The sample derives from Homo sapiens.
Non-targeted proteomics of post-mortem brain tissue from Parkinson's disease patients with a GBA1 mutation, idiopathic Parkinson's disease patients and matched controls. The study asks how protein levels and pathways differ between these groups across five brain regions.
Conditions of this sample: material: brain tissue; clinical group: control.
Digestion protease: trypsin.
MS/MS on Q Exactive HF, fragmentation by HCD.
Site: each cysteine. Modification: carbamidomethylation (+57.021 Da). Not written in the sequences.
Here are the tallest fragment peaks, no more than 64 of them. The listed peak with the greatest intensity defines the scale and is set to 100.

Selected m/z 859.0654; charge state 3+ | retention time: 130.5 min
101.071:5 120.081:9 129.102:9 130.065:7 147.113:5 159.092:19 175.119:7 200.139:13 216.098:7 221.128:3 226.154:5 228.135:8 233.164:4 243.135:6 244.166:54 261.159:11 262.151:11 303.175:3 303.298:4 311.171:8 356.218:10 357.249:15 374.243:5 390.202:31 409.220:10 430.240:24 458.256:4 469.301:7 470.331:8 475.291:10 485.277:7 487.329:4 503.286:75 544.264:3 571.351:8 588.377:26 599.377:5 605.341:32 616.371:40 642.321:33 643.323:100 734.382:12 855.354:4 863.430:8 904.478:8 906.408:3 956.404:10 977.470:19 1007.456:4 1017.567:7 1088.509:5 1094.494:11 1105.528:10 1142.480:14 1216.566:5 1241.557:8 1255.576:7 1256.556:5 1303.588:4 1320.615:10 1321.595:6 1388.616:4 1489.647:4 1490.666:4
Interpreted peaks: 175.119 y1 | 262.151 y2 | 409.220 y3 | 605.341 y5 | 303.175 y5²⁺ | 734.382 y6 | 863.430 y7 | 977.470 y8 | 1105.528 y9 | 1320.615 y11 | 855.354 b7 | 956.404 b8 | 1142.480 b9 | 1255.576 b10 | 1088.509 y9-NH3 | 544.264 y9-H2O²⁺ | 1216.566 y10-NH3 | 1303.588 y11-NH3 | 101.071 immonium Q | 120.081 immonium F | 159.092 immonium W
Matches:
  KYEMTSDTWLSQQNEEPVFSR, secure, 99%
Modifications: none | Chemical formula: C112H167N29O39S | Calculated monoisotopic mass: 2574.1697 Da | Precursor error: +1.8 ppm | Bonds covered: 12 of 20 | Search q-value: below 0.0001 | Protein's organism: Homo sapiens | Residues the ladder does not order: K1-D7, S11-Q12, P17-V18